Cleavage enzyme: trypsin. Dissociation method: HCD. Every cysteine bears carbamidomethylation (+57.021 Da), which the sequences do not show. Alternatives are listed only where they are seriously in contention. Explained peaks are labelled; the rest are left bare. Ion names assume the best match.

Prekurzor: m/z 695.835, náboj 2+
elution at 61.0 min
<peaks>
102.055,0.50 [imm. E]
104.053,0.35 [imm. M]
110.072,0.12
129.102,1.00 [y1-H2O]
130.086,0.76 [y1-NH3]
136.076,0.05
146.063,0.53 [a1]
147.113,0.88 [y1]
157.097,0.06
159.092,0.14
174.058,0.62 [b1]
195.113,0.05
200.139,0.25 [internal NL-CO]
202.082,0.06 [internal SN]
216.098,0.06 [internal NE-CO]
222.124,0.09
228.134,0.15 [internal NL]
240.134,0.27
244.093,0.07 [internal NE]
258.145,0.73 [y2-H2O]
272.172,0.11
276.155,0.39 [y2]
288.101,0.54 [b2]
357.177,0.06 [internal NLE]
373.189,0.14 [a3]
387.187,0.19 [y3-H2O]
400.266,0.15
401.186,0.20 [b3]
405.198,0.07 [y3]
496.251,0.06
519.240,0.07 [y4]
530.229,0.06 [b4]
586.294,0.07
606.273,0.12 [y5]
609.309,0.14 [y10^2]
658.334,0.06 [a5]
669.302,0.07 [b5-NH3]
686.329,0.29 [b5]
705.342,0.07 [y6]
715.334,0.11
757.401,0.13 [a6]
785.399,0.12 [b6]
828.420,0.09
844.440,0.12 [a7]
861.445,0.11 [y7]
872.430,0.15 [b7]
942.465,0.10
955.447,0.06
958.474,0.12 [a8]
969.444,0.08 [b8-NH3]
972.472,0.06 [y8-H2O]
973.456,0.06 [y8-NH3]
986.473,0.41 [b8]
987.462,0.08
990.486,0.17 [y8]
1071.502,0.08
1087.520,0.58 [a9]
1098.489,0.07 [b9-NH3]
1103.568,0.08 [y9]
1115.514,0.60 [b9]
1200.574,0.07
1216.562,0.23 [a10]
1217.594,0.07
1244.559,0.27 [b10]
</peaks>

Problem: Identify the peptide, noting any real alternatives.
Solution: (+42.01)-MNLERVSNEEK, 0.99

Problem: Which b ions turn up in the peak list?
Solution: b1, b2, b3, b4, b5, b6, b7, b8, b9 and b10.